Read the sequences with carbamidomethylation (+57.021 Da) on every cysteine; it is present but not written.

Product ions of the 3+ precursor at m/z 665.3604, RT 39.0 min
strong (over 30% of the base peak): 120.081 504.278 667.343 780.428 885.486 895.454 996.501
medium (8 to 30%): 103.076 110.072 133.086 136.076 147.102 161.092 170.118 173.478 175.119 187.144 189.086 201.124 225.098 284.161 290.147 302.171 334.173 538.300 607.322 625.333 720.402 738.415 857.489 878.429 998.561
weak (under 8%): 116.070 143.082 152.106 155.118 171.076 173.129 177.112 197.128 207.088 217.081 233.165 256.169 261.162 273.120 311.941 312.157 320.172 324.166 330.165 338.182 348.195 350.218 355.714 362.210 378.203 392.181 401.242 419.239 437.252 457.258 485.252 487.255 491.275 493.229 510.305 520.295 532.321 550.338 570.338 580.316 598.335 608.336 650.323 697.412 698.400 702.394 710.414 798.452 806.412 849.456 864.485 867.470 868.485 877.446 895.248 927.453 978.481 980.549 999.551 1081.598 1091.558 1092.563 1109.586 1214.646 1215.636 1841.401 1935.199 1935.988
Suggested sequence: STLVHSLFLTDLYK[+86.0368]DR (prob. 90%)
Mods: hydroxyisobutyrylation on K14
Calculated monoisotopic mass: 1993.0520 Da
Matched intensity: 78%
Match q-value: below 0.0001
Measured neutral mass: 1993.059 Da
Residues the ladder does not order: S1-T2
Annotated peaks: 110.072 is H immonium, 120.081 is F immonium, 136.076 is Y immonium, 161.092 is a2, 171.076 is b2-H2O, 173.129 is internal SL-CO, 175.119 is y1, 189.086 is b2, 201.124 is internal SL, 207.088 is internal HS-H2O, 217.081 is internal TD, 225.098 is internal HS, 233.165 is internal LF-CO, 261.162 is internal LF, 273.120 is y2-NH3, 284.161 is b3-H2O, 290.147 is y2, 302.171 is b3, 320.172 is internal HSL-H2O, 324.166 is internal VHS, 330.165 is internal K[+86.0368]D, 334.173 is y4^2+, 338.182 is internal HSL, 348.195 is internal SLF, 350.218 is internal LVH, 362.210 is internal FLT, 378.203 is internal YK[+86.0368], 392.181 is internal DLY, 401.242 is b4, 437.252 is internal LVHS, 485.252 is internal HSLF, 487.255 is y3-NH3, 493.229 is internal YK[+86.0368]D, 504.278 is y3, 510.305 is a5, 520.295 is b5-H2O, 538.300 is b5, 607.322 is b6-H2O, 625.333 is b6, 650.323 is y4-NH3, 667.343 is y4, 720.402 is b7-H2O, 738.415 is b7, 780.428 is y5, 857.489 is a8, 867.470 is b8-H2O, 877.446 is y6-H2O, 878.429 is y6-NH3, 885.486 is b8, 895.454 is y6, 978.481 is y7-H2O, 980.549 is b9-H2O, 996.501 is y7, 998.561 is b9, 1081.598 is b10-H2O, 1092.563 is y8-NH3, 1109.586 is y8, 1214.646 is b11

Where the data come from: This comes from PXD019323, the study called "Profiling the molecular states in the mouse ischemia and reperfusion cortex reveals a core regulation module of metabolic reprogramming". Source organism: Mus musculus. Proteolysis: trypsin. Instrument: Q Exactive Plus (fragmentation by HCD).